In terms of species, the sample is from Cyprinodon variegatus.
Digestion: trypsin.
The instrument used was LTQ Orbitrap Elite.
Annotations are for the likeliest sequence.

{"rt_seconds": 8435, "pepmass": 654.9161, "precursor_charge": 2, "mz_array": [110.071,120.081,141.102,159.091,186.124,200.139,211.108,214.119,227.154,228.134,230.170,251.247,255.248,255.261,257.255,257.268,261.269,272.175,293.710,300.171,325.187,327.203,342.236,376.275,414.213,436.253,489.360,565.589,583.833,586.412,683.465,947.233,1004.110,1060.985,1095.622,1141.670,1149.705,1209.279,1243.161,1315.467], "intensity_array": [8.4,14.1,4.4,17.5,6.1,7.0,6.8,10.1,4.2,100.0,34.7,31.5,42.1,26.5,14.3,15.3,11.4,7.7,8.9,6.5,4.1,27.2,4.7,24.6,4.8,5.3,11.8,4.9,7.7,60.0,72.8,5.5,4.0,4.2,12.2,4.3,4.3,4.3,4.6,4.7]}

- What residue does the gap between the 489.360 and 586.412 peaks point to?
  Here the gap is 97.052, a match for proline (P) with its residue mass of 97.053.

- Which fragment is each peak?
  228.134 -> b(2) | 683.465 -> y(4) | 586.412 -> y(3) | 230.170 -> tag ion | 327.203 -> b(3) | 376.275 -> y(1) | 159.091 -> immonium W | 489.360 -> y(2) | 214.119 -> int NV | 272.175 -> int LW-CO | 200.139 -> a(2) | 211.108 -> b(2)-NH3 | 300.171 -> int LW | 186.124 -> int NV-CO | 342.236 -> y(4)++

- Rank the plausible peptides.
  INVLWPPLK[+229.1629]
Est. probability: 99%
Other contenders: none close

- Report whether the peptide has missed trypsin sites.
  None present.

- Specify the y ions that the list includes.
  y1, y2, y3 and y4.